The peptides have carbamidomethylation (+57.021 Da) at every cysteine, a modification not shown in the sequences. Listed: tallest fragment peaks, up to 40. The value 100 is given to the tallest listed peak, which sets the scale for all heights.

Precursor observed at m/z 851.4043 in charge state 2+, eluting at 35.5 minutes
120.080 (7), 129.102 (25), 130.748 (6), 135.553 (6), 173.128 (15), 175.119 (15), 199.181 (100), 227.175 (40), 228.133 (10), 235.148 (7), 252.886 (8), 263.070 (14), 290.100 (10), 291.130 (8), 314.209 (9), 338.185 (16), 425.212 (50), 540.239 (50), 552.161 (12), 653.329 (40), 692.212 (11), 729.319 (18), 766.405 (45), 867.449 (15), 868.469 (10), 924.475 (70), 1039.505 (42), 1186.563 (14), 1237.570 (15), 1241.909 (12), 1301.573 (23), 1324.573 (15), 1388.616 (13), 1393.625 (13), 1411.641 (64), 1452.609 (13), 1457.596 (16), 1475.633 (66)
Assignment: LISSDM[Oxidation]DGTLLDSYR
How sure: near certain
Other contenders: n/a
Modifications: oxidation on M6; Calculated monoisotopic mass: 1700.7927 Da; Precursor error: +0.8 ppm; Backbone bonds with an ion: 13 of 14; Observed mass: 1700.794 Da
Peaks accounted for:
* 175.119 = y1
* 199.181 = a2
* 227.175 = b2
* 263.070 = internal-DM[Oxidation]
* 290.100 = internal-SSD
* 314.209 = b3
* 338.185 = y2
* 425.212 = y3
* 540.239 = y4
* 653.329 = y5
* 729.319 = y13-H2O 2+
* 766.405 = y6
* 867.449 = y7
* 924.475 = y8
* 1039.505 = y9
* 1186.563 = y10
* 1237.570 = y11-CH4SO
* 1301.573 = y11
* 1388.616 = y12
* 1411.641 = y13-CH4SO
* 1457.596 = y13-H2O
* 1475.633 = y13

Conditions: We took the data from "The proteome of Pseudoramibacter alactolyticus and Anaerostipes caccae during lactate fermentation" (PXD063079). Species listed for the study: Anaerostipes caccae and Pseudoramibacter alactolyticus. The sample: material: cells; time: mid-exponential phase. For digestion, trypsin was used. Acquired on Q Exactive with HCD.